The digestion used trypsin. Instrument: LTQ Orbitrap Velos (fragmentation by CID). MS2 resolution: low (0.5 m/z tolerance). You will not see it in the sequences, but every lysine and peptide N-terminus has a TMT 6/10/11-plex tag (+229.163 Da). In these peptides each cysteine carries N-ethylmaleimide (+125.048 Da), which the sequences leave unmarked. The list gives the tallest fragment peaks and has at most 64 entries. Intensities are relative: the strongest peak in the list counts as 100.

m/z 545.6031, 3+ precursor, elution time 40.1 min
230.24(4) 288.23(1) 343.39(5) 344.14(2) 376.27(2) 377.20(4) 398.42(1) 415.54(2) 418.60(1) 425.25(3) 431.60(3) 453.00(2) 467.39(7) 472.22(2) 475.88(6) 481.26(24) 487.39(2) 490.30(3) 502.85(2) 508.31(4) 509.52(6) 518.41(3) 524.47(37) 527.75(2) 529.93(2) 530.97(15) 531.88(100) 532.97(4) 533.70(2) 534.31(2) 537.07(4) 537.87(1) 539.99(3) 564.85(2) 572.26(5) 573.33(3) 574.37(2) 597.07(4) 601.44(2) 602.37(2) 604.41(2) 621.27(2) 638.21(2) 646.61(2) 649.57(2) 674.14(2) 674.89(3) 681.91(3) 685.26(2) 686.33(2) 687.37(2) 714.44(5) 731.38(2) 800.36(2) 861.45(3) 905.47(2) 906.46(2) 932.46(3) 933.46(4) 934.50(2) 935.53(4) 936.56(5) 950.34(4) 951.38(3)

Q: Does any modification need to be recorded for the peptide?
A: Yes. The peptide carries the following: oxidation on M7.

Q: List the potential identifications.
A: CDVYDIM[+15.9949]HLR
Confidence: confident

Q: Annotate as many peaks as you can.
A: y5^2 = 343.39, y3 = 425.25, y8^2 = 531.88, y4 = 572.26, y5 = 685.26, b5 = 950.34, b5 M+1 = 951.38

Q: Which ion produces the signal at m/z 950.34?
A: The peak at m/z 950.34 is assigned to b5, which represents the first 5 residues (CDVYD), charge 1+.

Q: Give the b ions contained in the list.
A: b5.